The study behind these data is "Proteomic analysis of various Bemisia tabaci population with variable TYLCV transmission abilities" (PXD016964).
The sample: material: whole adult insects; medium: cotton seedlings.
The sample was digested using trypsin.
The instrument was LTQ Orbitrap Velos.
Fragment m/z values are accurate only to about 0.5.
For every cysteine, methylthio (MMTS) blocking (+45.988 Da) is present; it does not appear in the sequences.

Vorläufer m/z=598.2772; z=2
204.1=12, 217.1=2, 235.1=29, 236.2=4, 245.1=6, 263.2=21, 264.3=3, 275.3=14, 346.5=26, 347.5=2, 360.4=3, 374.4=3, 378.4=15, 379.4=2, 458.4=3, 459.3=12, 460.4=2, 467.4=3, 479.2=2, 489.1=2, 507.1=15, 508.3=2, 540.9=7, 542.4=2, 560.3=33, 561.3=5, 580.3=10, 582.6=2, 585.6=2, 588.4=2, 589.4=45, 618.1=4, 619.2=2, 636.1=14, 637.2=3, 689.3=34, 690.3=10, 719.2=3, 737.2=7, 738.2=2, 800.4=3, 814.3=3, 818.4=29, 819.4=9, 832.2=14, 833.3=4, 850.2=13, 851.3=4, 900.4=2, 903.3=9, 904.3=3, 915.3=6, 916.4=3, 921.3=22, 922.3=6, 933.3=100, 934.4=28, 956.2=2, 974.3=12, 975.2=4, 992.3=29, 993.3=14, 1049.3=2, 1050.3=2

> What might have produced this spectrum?
DFDEETLAAGK - 0.99

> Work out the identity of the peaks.
204.1 = y2; 235.1 = a2; 245.1 = b2-H2O; 263.2 = b2; 275.3 = y3; 459.3 = y5; 460.4 = y5 13C; 467.4 = y9^2+; 479.2 = a4; 489.1 = b4-H2O; 507.1 = b4; 508.3 = b4 13C; 540.9 = y10^2+; 560.3 = y6; 561.3 = y6 13C; 589.4 = p-H2O^2+; 618.1 = b5-H2O; 619.2 = b5-H2O 13C; 636.1 = b5; 637.2 = b5 13C; 689.3 = y7; 690.3 = y7 13C; 719.2 = b6-H2O; 737.2 = b6; 738.2 = b6 13C; 800.4 = y8-H2O; 818.4 = y8; 819.4 = y8 13C; 832.2 = b7-H2O; 833.3 = b7-H2O 13C; 850.2 = b7; 851.3 = b7 13C; 903.3 = b8-H2O; 904.3 = b8-H2O 13C; 915.3 = y9-H2O; 921.3 = b8; 922.3 = b8 13C; 933.3 = y9; 934.4 = y9 13C; 974.3 = b9-H2O; 975.2 = b9-H2O 13C; 992.3 = b9; 993.3 = b9 13C

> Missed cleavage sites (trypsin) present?
None present.